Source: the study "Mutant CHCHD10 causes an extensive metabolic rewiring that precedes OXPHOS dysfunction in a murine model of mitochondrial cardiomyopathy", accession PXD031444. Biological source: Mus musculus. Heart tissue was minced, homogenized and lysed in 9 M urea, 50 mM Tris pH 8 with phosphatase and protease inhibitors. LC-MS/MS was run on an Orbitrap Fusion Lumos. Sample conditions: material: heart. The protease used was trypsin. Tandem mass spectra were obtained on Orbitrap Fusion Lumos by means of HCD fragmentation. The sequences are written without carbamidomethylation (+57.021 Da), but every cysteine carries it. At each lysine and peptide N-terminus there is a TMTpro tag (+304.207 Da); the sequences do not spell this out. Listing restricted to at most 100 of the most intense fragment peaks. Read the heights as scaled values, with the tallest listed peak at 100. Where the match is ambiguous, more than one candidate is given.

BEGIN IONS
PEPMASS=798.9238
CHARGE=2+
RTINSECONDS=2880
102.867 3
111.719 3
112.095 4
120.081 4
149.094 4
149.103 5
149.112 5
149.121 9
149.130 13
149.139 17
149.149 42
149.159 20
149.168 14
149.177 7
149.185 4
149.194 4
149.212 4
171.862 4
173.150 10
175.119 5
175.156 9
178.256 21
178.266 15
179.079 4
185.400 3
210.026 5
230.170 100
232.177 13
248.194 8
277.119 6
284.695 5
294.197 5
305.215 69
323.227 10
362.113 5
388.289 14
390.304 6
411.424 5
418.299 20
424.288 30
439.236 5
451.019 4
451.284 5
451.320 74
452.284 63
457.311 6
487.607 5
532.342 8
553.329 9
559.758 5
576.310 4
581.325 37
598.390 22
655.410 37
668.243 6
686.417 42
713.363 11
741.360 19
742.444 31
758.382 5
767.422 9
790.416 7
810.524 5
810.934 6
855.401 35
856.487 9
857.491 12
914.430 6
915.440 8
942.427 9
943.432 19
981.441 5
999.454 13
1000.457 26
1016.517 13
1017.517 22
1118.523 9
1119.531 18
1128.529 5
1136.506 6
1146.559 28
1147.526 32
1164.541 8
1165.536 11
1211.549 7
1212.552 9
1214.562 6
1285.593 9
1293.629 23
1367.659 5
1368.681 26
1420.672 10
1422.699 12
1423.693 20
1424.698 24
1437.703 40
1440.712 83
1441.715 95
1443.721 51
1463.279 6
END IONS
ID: FECNSGFK 99%
Modifications: only the fixed ones; Formula: C59[13C]14H111N13[15N]4O20S; Error: +4.2 ppm; Matched intensity: 30%; Bond coverage: 7 of 7; Protein: Complement factor H (Cfh, P06909); Position in protein: 176-183; Organism: Mus musculus; Precursor neutral mass: 1595.833 Da
Interpreted peaks:
120.081: imm(F)
305.215: cleaved tag
362.113: int CNS
424.288: a1
451.320: y1
452.284: b1
553.329: a2
581.325: b2
598.390: y2
655.410: y3
713.363: a3
741.360: b3
742.444: y4
790.416: prec-NH3++
855.401: b4
856.487: y5
942.427: b5
981.441: b6-H2O
999.454: b6
1016.517: y6